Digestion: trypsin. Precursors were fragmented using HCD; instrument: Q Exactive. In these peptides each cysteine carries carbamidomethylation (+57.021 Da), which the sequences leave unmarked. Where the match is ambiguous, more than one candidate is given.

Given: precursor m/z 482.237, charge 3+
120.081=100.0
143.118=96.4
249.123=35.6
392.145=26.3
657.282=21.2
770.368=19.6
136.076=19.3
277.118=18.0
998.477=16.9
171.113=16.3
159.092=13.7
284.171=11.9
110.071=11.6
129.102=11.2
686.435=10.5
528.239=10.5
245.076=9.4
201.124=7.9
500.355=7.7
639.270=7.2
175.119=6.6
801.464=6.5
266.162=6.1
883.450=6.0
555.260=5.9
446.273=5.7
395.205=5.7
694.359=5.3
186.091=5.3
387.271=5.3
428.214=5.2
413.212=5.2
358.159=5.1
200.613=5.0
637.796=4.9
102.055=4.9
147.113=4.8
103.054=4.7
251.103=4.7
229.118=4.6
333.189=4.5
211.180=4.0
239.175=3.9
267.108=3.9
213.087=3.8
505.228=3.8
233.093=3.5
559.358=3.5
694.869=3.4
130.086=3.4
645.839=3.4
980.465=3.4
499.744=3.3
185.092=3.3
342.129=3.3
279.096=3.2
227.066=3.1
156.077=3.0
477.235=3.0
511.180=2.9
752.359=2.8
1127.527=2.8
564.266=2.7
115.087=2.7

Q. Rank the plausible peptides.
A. GLFEDLLEDEHK
Posterior probability: 99%

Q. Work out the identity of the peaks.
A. imm E 102.055 | imm H 110.071 | imm F 120.081 | y(1)-H2O 129.102 | y(1)-NH3 130.086 | a(2) 143.118 | y(1) 147.113 | b(2) 171.113 | internal-DL-CO 201.124 | internal-ED-H2O 227.066 | internal-DL 229.118 | internal-ED 245.076 | internal-FE-CO 249.123 | y(2)-H2O 266.162 | internal-EH 267.108 | internal-FE 277.118 | y(2) 284.171 | internal-EDL 358.159 | internal-FED 392.145 | y(3)-H2O 395.205 | y(3) 413.212 | y(8)++ 499.744 | internal-LFED 505.228 | internal-EDEH 511.180 | y(4) 528.239 | y(9)-H2O++ 555.260 | y(9)++ 564.266 | y(10)++ 637.796 | y(5)-H2O 639.270 | y(5) 657.282 | y(6)-H2O 752.359 | y(6) 770.368 | y(7) 883.450 | y(8)-H2O 980.465 | y(8) 998.477 | y(9) 1127.527

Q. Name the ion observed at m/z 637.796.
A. That's y(10)++ at m/z 637.796, in other words the last 10 residues (FEDLLEDEHK), charge 2+.